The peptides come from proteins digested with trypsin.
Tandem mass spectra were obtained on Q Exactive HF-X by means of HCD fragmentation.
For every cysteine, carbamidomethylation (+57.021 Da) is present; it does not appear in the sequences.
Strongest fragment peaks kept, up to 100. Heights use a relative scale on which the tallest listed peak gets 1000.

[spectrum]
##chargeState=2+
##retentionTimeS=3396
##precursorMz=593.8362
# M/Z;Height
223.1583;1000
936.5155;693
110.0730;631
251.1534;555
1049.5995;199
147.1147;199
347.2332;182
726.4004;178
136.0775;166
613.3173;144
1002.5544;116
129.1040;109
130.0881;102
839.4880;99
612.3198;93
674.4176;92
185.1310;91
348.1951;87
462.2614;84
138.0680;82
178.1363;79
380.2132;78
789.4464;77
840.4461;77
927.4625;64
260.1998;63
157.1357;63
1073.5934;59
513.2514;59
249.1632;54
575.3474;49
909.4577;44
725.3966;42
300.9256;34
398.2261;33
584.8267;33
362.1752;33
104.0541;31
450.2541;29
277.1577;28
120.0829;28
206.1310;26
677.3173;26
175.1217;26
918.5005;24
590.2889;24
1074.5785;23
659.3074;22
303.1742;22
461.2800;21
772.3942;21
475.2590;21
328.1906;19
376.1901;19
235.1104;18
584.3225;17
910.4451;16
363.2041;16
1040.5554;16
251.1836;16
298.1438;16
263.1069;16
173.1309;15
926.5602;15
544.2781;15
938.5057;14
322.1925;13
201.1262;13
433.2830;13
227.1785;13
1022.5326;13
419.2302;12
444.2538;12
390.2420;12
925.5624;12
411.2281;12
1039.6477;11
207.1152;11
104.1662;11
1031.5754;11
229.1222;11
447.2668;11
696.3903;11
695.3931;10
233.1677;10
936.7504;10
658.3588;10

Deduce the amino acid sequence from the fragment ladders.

The precursor is at m/z 593.8362, its charge is 2+, and its neutral mass is 1185.658 Da.

y ladder, starting at 19.018 for water plus a proton, read from the C-terminus:
y1 147.1147: +128.0969 = K
y2 260.1998: +113.0851 = L/I
y3 347.2332: +87.0334 = S
y4 462.2614: +115.0282 = D
y5 575.3474: +113.0860 = L/I
y6 674.4176: +99.0702 = V
y7 789.4464: +115.0288 = D
y8 936.5155: +147.0691 = F
y9 1049.5995: +113.0840 = L/I
From the last y ion up to MH+: 137.07 = H

b series, read from the N-terminus, beginning at a proton (1.007):
b2 251.1534: +250.1461 = possibly H + L/I (order not shown)
b3 398.2261: +147.0727 = F
b4 513.2514: +115.0253 = D
b5 612.3198: +99.0684 = V
b(n) 927.4625: +315.1427 = a gap (residues unknown)
b(n) 1040.5554: +113.0929 = L/I
Remaining mass between the last b ion and MH+ - H2O: 128.10 = K

For the matched peptide, HIFDVLDSLK, the calculated mass is 1185.639 Da. The ladders do not distinguish L from I.

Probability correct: 99%
Peak labels: 147.1147 [y1], 260.1998 [y2], 347.2332 [y3], 462.2614 [y4], 575.3474 [y5], 674.4176 [y6], 789.4464 [y7], 936.5155 [y8], 1049.5995 [y9], 251.1534 [b2], 398.2261 [b3], 513.2514 [b4], 612.3198 [b5], 363.2041 [b6^2], 927.4625 [b8], 1040.5554 [b9], 129.1040 [y1-H2O], 130.0881 [y1-NH3], 444.2538 [y4-H2O], 918.5005 [y8-H2O], 380.2132 [b3-H2O], 909.4577 [b8-H2O], 223.1583 [a2], 584.3225 [a5], 584.8267 [precursor-H2O^2], 173.1309 [SL-CO internal], 201.1262 [SL internal], 229.1222 [LD internal], 235.1104 [FD-CO internal], 263.1069 [FD internal], 328.1906 [DVL internal], 362.1752 [FDV internal], 376.1901 [IFD internal], 475.2590 [IFDV internal], 110.0730 [imm H], 120.0829 [imm F]